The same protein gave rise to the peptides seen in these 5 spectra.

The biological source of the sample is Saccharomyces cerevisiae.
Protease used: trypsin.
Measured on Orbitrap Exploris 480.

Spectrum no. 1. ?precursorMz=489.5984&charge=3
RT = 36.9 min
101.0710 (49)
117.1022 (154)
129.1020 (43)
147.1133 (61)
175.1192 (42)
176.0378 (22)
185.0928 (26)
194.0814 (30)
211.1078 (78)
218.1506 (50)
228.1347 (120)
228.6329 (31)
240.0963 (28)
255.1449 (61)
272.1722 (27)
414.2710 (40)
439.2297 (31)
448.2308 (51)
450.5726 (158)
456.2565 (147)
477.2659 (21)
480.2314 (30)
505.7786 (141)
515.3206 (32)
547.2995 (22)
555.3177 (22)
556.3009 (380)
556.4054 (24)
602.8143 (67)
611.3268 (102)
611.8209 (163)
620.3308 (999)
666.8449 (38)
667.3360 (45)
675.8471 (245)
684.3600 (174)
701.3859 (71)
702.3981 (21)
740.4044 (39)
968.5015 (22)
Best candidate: VQQTGGRGQVPSPR
Confidence in the match: almost certain
Peak annotations: 101.07 = imm. Q, 175.12 = y1, 185.09 = internal PS, 211.11 = b2-NH3, 228.13 = b2, 228.63 = y4++, 255.14 = y2-NH3, 272.17 = y2, 439.23 = b4-H2O, 456.26 = y4, 477.27 = y9++, 505.78 = y10++, 547.30 = y11-H2O++, 555.32 = y5, 556.30 = y11++, 611.33 = y12-H2O++, 611.82 = y12-NH3++, 620.33 = y12++, 675.85 = y13-NH3++, 684.36 = y13++, 740.40 = y7

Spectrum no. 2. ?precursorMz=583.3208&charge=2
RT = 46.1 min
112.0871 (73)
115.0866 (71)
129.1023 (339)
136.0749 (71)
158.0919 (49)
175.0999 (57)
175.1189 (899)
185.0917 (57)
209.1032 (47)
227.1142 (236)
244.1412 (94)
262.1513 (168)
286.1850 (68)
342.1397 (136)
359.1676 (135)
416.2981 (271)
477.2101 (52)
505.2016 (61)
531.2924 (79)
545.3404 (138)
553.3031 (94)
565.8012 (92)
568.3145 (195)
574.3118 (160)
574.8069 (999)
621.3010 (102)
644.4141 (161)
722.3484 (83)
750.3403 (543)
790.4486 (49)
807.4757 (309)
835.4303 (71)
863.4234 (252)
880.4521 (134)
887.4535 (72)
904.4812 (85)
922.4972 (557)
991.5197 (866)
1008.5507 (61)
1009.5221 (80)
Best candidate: SRDYVELKR
Confidence in the match: almost certain
Peak annotations: 112.09 = imm. R-NH3, 136.07 = imm. Y, 158.09 = y1-NH3, 175.12 = y1, 227.11 = b2-NH3, 244.14 = b2, 286.19 = y2-NH3, 342.14 = b3-NH3, 359.17 = b3, 416.30 = y3, 505.20 = b4-NH3, 531.29 = y8-NH3++, 545.34 = y4, 574.31 = prec-H2O++, 574.81 = prec-NH3++, 621.30 = b5, 644.41 = y5, 722.35 = a6, 750.34 = b6, 790.45 = y6-NH3, 807.48 = y6, 835.43 = a7, 863.42 = b7, 904.48 = y7-H2O, 922.50 = y7, 991.52 = b8

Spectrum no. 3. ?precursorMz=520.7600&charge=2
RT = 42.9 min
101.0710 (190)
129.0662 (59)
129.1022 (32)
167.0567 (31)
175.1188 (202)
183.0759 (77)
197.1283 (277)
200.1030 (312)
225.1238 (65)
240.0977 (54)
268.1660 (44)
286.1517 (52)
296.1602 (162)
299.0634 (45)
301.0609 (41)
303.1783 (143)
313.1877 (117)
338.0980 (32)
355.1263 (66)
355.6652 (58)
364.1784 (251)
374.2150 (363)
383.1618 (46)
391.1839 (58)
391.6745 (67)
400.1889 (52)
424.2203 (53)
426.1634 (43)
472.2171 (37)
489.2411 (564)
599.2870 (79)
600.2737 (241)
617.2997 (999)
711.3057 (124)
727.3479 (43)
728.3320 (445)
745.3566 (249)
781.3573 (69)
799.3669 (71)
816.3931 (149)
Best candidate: [Gln->pyro-Glu]-QIAQQDAQR
Confidence in the match: almost certain
Peak annotations: 101.07 = imm. Q, 175.12 = y1, 197.13 = a2, 200.10 = internal AQ, 225.12 = b2, 268.17 = a3, 286.15 = y2-NH3, 296.16 = b3, 303.18 = y2, 313.19 = internal IAQ, 364.18 = y6-H2O++, 374.22 = y3, 400.19 = y7-NH3++, 424.22 = b4, 472.22 = y4-NH3, 489.24 = y4, 599.29 = y5-H2O, 600.27 = y5-NH3, 617.30 = y5, 727.35 = y6-H2O, 728.33 = y6-NH3, 745.36 = y6, 799.37 = y7-NH3, 816.39 = y7

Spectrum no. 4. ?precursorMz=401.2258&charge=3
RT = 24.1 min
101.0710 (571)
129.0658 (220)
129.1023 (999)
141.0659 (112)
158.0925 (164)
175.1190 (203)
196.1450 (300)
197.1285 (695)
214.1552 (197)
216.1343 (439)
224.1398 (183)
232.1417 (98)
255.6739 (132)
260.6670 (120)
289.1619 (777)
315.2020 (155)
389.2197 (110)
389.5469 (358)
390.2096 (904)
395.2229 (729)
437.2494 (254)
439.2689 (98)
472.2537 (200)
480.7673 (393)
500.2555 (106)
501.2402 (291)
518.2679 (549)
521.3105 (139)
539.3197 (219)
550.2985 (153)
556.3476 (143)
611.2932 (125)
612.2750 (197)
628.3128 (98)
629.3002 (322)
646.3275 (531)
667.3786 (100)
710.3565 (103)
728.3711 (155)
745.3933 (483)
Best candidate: QLSKVQQTGGR
Confidence in the match: almost certain
Peak annotations: 101.07 = a1, 158.09 = y1-NH3, 175.12 = y1, 214.16 = a2, 216.13 = internal SK, 224.14 = b2-H2O, 232.14 = y2, 289.16 = y3, 315.20 = internal SKV, 390.21 = y4, 395.22 = prec-H2O+++, 437.25 = y8++, 439.27 = b4-H2O, 472.25 = y9-NH3++, 480.77 = y9++, 500.26 = y5-H2O, 501.24 = y5-NH3, 518.27 = y5, 539.32 = b5-NH3, 556.35 = b5, 628.31 = y6-H2O, 629.30 = y6-NH3, 646.33 = y6, 667.38 = b6-NH3, 728.37 = y7-NH3, 745.39 = y7

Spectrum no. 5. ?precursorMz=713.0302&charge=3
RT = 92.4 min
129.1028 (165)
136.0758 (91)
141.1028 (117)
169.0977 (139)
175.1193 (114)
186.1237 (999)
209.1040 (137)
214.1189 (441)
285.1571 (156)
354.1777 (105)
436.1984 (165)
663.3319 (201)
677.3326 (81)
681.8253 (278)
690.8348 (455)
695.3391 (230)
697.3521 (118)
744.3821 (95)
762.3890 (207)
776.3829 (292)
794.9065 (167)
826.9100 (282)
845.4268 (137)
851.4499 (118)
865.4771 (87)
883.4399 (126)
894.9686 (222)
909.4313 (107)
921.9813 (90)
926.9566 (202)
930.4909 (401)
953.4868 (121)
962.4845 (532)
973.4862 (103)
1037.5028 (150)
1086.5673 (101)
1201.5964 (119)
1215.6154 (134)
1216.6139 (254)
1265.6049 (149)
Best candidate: NVASLTGTKDLQM[Oxidation]VNITC[Carbamidomethyl]R
Confidence in the match: almost certain
Peak annotations: 175.12 = y1, 186.12 = a2, 214.12 = b2, 285.16 = b3, 354.18 = b4-H2O, 436.20 = y3, 663.33 = y5, 697.35 = y11++, 744.38 = b8, 762.39 = y6, 776.38 = y13++, 794.91 = b15++, 826.91 = y14++, 845.43 = y7-CH4SO, 851.45 = b16++, 883.44 = y15++, 894.97 = y16-CH4SO++, 909.43 = y7, 926.96 = y16++, 930.49 = y17-CH4SO++, 953.49 = y17-H2O++, 962.48 = y17++, 973.49 = b18-NH3++, 1037.50 = y8, 1201.60 = y10-CH4SO, 1265.60 = y10

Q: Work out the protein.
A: Prohibitin-2 (PHB2, P50085).

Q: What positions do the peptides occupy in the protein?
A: QLSKVQQTGGR (18-28), VQQTGGRGQVPSPR (22-35), NVASLTGTKDLQMVNITCR (106-124), QIAQQDAQR (218-226), SRDYVELKR (262-270).

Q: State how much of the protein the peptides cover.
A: 18% (55 of 310 residues).